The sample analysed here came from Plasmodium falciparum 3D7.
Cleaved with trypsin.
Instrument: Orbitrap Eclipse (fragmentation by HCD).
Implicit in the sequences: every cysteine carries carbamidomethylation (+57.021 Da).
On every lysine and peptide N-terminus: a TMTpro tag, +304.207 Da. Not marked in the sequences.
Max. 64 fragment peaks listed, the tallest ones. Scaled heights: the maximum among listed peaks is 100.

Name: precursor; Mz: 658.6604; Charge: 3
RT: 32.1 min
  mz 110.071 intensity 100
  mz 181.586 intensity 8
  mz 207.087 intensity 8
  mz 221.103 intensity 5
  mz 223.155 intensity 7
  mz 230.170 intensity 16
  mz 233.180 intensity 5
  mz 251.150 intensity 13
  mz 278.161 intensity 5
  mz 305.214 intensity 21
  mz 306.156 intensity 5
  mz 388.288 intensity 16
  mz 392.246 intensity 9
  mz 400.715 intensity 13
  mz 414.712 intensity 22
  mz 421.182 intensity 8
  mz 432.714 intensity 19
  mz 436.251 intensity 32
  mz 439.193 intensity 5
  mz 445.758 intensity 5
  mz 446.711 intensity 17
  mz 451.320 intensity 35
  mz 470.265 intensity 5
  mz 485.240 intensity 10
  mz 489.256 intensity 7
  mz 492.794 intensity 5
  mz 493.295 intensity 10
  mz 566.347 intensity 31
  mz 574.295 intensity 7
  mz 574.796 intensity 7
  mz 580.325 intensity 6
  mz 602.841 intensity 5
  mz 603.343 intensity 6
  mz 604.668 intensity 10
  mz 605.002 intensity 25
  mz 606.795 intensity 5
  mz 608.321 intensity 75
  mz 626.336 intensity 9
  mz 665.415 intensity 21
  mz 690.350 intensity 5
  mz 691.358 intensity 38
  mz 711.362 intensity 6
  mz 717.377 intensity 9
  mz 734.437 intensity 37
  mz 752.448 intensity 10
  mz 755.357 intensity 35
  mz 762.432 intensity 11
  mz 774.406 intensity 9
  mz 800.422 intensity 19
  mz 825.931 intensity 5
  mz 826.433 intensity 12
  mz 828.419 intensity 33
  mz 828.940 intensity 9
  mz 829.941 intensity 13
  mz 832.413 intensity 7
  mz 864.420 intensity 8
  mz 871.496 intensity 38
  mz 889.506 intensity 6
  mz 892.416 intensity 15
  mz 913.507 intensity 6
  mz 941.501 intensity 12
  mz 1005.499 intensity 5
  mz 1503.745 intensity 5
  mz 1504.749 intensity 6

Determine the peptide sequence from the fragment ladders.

Precursor m/z = 658.6604, charge = 3+, neutral mass = 1972.959 Da.

y ladder (C-terminus first), start = water + proton (19.018):
y1 451.320: +432.302 = K(+304.21)
y2 566.347: +115.027 = D
y3 665.415: +99.068 = V
y4 832.413: +166.998 = S(+79.97)
Interval from the last y ion to the full peptide (MH+): 1141.55 = a stretch that the mass alone does not identify

b-ion series, N-terminus onward, starting at 1.007 (a proton):
b1 392.246: +391.239 = S with the terminal +304.21
b2 493.295: +101.049 = T
b3 608.321: +115.026 = D
b4 755.357: +147.036 = M(+15.99)
b5 892.416: +137.059 = H
b6 1005.499: +113.083 = L/I

The complement of y 832.413 lies 137.06 from b 1005.499: H

The peptide matched here is STDM[+15.9949]HIHS[+79.9663]VDK; its mass is calculated as 1972.957 Da. Caveat: nothing in these steps tells L from I.

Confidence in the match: very high
Assigned peaks:
m/z 110.071: Imm-H
m/z 223.155: int(HI-CO)
m/z 251.150: int(HI)
m/z 305.214: intact tag
m/z 392.246: b1
m/z 436.251: y5-H3PO4^2
m/z 446.711: b5^2
m/z 451.320: y1
m/z 485.240: y5^2
m/z 492.794: y6-H3PO4^2
m/z 493.295: b2
m/z 566.347: y2
m/z 580.325: a3
m/z 608.321: b3
m/z 665.415: y3
m/z 691.358: b4-CH4SO
m/z 734.437: y4-H3PO4
m/z 755.357: b4
m/z 828.419: b5-CH4SO
m/z 832.413: y4
m/z 864.420: a5
m/z 871.496: y5-H3PO4
m/z 892.416: b5
m/z 941.501: b6-CH4SO
m/z 1005.499: b6